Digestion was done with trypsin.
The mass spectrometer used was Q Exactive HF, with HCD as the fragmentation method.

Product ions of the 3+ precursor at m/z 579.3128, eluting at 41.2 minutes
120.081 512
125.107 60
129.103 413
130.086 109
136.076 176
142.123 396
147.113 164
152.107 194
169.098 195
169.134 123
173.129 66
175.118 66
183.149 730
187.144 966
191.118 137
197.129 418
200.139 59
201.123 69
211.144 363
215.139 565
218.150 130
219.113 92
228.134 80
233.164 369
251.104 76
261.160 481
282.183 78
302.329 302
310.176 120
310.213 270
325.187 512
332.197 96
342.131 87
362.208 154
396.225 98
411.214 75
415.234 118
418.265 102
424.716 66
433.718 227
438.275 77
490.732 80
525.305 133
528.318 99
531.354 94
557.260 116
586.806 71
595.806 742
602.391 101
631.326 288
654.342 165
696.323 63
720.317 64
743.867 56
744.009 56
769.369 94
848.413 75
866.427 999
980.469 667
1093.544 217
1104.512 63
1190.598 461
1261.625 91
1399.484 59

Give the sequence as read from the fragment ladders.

The neutral mass of the precursor (m/z 579.3128, 3+) is 1734.917 Da.

y series, read from the C-terminus, starting from water plus a proton (19.018):
y1 147.113: +128.095 = K
y2 310.176: +163.063 = Y
y3 438.275: +128.099 = K
y4 525.305: +87.030 = S
y5 654.342: +129.037 = E
y6 769.369: +115.027 = D
y7 866.427: +97.058 = P
y8 980.469: +114.042 = N
y9 1093.544: +113.075 = L/I
y10 1190.598: +97.054 = P
y11 1261.625: +71.027 = A
Delta (MH+ - last y): 474.30 = an unassigned stretch

Putting the steps together: [474.30]APLNPDESKYK. This is not a full sequence. I and L are not distinguished.

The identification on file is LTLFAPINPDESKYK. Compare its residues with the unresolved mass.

- LTLF: calculated 474.284, observed 474.30
Total: 1734.919 Da calculated, 1734.917 Da from the precursor.

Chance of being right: 99%
Ions assigned:
y7: 866.427
a2: 187.144
y10++: 595.806
int(PI-CO): 183.149
y8: 980.469
b2: 215.139
imm F: 120.081
int(PIN): 325.187
int(LF): 261.160
y10: 1190.598
b2-H2O: 197.129
y1-H2O: 129.103
int(LF-CO): 233.164
int(PI): 211.144
y11++: 631.326
b3-H2O: 310.213
y7++: 433.718
y9: 1093.544
int(AP): 169.098
imm Y: 136.076
y5: 654.342
y1: 147.113
int(TLF): 362.208
int(FA-CO): 191.118
y4: 525.305
y2: 310.176
int(PDESK): 557.260
y1-NH3: 130.086
b5-H2O: 528.318
int(APIN): 396.225
int(LFA): 332.197
y6: 769.369
int(FA): 219.113
y11: 1261.625
int(PDE): 342.131
y8++: 490.732
int(IN): 228.134
int(API): 282.183
y3: 438.275
y7-H2O: 848.413
y10-H2O++: 586.806
y7-H2O++: 424.716
int(PDESKY): 720.317
int(IN-CO): 200.139